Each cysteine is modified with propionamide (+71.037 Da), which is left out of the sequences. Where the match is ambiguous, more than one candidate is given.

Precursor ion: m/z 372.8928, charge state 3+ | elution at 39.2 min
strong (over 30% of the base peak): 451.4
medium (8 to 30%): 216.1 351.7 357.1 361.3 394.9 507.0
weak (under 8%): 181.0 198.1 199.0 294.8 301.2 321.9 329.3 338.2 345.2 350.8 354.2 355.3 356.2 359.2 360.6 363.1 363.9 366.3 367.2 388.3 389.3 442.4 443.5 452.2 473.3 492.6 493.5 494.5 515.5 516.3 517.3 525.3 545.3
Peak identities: 451.4 -> y8²⁺, 394.9 -> y7²⁺, 216.1 -> b2, 294.8 -> y5²⁺, 388.3 -> y3, 329.3 -> b3, 199.0 -> b2-NH3, 515.5 -> y9²⁺, 359.2 -> y6²⁺
Match: SQLAETVIKK, 99%
Bond coverage: 6 of 9
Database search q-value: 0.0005
Source protein: Arginine--tRNA ligase (argS, Q189Q7)
Taxon: Clostridioides difficile
Observed mass: 1115.657 Da

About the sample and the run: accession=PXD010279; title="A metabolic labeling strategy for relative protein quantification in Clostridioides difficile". The material is from Clostridioides difficile 630. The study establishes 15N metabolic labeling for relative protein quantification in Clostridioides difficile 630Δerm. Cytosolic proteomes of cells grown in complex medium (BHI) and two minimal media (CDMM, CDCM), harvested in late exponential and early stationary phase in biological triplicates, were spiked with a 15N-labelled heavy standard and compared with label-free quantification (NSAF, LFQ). Experimental condition: strain: 630Δerm; material: cells; extract: cytosolic protein fraction; medium: brain heart infusion (BHI) complex medium; time: late exponential phase; internal standard: 15N-labelled cells grown on 15N-CDCM. Protease used: trypsin. Instrument and fragmentation method: LTQ Orbitrap Velos, CID. Fragment masses are of low resolution, good to about 0.5 m/z.